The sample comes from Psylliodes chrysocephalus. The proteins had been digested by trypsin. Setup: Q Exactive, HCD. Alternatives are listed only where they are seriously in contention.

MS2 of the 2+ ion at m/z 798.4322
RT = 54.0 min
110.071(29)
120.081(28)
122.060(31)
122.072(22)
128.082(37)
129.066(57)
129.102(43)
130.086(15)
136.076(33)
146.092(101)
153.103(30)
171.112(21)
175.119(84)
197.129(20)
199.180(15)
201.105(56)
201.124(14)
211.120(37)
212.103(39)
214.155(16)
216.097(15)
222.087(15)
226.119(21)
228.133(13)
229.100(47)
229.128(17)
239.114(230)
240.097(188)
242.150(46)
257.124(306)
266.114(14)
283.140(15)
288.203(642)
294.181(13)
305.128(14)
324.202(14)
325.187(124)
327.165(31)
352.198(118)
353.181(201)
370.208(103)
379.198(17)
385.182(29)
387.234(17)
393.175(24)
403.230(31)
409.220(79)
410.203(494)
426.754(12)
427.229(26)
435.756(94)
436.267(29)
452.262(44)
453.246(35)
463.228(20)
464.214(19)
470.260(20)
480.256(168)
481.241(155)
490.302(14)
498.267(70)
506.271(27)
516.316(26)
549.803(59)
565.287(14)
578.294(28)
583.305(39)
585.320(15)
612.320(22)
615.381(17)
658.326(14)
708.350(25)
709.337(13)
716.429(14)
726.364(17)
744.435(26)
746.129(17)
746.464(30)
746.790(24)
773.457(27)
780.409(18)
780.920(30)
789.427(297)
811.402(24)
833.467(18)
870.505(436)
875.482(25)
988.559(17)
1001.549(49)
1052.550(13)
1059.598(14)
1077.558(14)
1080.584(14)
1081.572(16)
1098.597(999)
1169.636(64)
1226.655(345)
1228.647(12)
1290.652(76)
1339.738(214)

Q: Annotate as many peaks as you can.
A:
y1	175.119
y2	288.203
y3	403.230
y4	516.316
y5	615.381
y6	716.429
y7	773.457
y8	870.505
y8++	435.756
y9	1001.549
y10	1098.597
y10++	549.803
y11	1169.636
y11++	585.320
y12	1226.655
y13	1339.738
b2	257.124
b3	370.208
b4	427.229
b5	498.267
b7	726.364
y8-H2O++	426.754
y10-H2O	1080.584
y10-NH3	1081.572
b2-H2O	239.114
b2-NH3	240.097
b3-H2O	352.198
b3-NH3	353.181
b4-H2O	409.220
b4-NH3	410.203
b5-H2O	480.256
b5-NH3	481.241
b6-NH3	578.294
b7-H2O	708.350
b7-NH3	709.337
b13-H2O	1290.652
a2	229.128
p-H2O++	789.427
int. GA	129.066
int. IG	171.112
int. PM-CO	201.105
int. TV	201.124
int. QI-CO	214.155
int. GAP	226.119
int. PM	229.100
int. QI	242.150
int. PGTVID	583.305

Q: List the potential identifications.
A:
* QQIGAPMPGTVIDIR (0.99)

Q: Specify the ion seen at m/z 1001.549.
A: The signal at m/z 1001.549 corresponds to y9, namely the last 9 residues (MPGTVIDIR), charge 1+.

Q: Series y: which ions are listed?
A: y1, y2, y3, y4, y5, y6, y7, y8, y9, y10, y11, y12 and y13.